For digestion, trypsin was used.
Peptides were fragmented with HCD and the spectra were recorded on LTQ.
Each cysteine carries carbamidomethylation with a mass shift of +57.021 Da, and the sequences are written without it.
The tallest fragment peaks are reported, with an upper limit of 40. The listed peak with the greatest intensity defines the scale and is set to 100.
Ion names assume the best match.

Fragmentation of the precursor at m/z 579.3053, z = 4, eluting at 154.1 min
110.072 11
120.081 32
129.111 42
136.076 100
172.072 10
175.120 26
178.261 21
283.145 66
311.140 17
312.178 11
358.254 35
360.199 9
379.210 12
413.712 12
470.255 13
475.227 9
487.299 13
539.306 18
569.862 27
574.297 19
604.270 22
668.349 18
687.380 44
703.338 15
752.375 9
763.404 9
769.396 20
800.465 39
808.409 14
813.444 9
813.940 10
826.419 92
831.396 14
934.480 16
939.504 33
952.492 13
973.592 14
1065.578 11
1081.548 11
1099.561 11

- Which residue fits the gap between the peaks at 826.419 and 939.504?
  The spacing comes out at 113.085. That corresponds to leucine or isoleucine (L/I), residue mass 113.084.

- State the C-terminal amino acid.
  R, that is, arginine.

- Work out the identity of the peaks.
  y1 +R 175.120
y2 +H 312.178
y4 +NL 539.306
y5 +E 668.349
y6 +T 769.396
y7 +G 826.419
y7++ 413.712
y8 +L 939.504
y8++ 470.255
y14++ 813.444
b2 +YF 311.140
y6-NH3 752.375
y7-H2O 808.409
a2 283.145
int(LQH) 379.210
imm. H 110.072
imm. F 120.081
imm. Y 136.076
y14++ iso1 813.940

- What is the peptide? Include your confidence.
  YFLQHPEFLSLLGTENLHR, probability 0.99

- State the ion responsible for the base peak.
  Ion imm. Y is the peak at m/z 136.076: the immonium ion of tyrosine.